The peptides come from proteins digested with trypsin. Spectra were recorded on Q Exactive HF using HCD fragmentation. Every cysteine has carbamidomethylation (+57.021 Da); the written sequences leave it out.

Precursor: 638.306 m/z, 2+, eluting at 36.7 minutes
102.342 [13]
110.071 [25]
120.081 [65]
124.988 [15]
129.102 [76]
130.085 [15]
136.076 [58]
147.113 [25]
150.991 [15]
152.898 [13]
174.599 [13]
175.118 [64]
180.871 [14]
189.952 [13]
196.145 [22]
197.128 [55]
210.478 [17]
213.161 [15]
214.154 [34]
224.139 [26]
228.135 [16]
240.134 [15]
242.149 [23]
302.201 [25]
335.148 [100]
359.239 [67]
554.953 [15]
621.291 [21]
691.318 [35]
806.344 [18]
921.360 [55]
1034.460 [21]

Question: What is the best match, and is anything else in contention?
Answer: QLIDDAGIDCR, near certain, 99%

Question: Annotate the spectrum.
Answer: {"175.118": "y1", "335.148": "y2", "691.318": "y6", "806.344": "y7", "1034.460": "y9", "242.149": "b2", "224.139": "b2-H2O", "214.154": "a2"}

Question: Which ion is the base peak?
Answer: m/z 335.148 is labelled y2, which refers to the last 2 residues (CR), charge 1+.

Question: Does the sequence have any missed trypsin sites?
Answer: Zero.

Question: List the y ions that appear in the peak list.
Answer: y1, y2, y6, y7 and y9.